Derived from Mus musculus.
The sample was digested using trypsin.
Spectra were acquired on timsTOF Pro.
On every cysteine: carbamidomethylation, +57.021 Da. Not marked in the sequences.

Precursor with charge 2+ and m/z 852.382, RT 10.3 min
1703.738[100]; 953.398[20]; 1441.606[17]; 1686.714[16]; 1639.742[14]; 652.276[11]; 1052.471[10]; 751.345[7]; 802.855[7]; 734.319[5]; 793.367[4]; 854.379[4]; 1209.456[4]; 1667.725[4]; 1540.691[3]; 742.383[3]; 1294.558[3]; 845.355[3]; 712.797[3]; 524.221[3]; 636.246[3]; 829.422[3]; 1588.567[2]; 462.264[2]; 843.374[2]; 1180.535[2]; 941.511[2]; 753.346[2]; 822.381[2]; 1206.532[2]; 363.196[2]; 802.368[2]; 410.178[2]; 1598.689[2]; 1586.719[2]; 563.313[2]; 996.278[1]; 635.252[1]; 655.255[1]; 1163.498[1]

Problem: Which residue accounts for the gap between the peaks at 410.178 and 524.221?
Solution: The spacing comes out at 114.043. That corresponds to asparagine (N), residue mass 114.043.

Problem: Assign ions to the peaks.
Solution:
| m/z | ion |
|---|---|
| 363.196 | y3 |
| 462.264 | y4 |
| 563.313 | y5 |
| 793.367 | y7 |
| 953.398 | y8 |
| 1052.471 | y9 |
| 1180.535 | y10 |
| 1294.558 | y11 |
| 1441.606 | y12 |
| 410.178 | b3 |
| 524.221 | b4 |
| 652.276 | b5 |
| 751.345 | b6 |
| 1163.498 | y10-NH3 |
| 712.797 | y12-NH3 2+ |
| 635.252 | b5-NH3 |
| 734.319 | b6-NH3 |
| 843.374 | prec-H2O 2+ |
| 1703.738 | prec |

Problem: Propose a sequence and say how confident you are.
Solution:
1. VYM(ox)NQVCDDTVTSR	90%